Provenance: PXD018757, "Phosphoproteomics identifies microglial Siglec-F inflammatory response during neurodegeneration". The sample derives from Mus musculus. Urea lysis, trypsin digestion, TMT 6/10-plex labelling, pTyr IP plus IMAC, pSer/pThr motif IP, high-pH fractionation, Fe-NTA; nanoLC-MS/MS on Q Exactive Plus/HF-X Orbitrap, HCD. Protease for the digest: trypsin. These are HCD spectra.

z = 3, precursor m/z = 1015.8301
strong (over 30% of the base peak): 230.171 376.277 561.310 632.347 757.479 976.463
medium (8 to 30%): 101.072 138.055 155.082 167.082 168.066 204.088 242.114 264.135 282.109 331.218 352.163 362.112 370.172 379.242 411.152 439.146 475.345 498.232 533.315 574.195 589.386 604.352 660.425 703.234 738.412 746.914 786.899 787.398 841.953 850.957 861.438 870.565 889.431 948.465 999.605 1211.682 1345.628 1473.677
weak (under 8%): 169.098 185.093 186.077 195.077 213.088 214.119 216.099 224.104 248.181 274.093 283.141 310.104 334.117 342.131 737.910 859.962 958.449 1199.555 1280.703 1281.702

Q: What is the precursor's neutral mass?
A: 3044.468 Da, where the mass equals 3 times (m/z − 1.00728).

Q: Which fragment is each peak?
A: 376.277: y1; 475.345: y2; 589.386: y3; 660.425: y4; 757.479: y5; 379.242: y5²⁺; 870.565: y6; 999.605: y7; 1211.682: y9; 786.899: y12²⁺; 331.218: b1; 561.310: b3; 632.347: b4; 889.431: b6; 976.463: b7; 1345.628: b11; 1473.677: b12; 1280.703: y10-H3PO4; 737.910: y12-H3PO4²⁺; 958.449: b7-H2O; 1199.555: b10-H2O; 533.315: a3; 604.352: a4; 861.438: a6; 948.465: a7; 155.082: int(PG); 167.082: int(SP-H2O); 169.098: int(AP); 185.093: int(SP); 213.088: int(PD); 214.119: int(NV); 216.099: int(SQ); 224.104: int(SPG-H2O); 242.114: int(SPG); 283.141: int(PAN); 342.131: int(PDE); 362.112: int(PPS(ph)); 370.172: int(PGSQ); 498.232: int(PGSQQ); 574.195: int(PPS(ph)PD); 703.234: int(PPS(ph)PDE); 101.072: imm Q; 230.171: tag ion; 787.398: y12²⁺ iso1; 1281.702: y10-H3PO4 iso1

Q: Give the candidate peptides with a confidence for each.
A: (tmt)-TTEAPC(cam)SPGSQQPPS(ph)PDELPANVK(tmt)
Posterior probability: 99%
Not ruled out: nothing close

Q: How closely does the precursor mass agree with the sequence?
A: With a calculated m/z of 1015.8262, the error comes to +3.8 ppm.

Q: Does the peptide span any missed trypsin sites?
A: Zero missed sites.

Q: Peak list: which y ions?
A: y1, y2, y3, y4, y5, y6, y7, y9 and y12.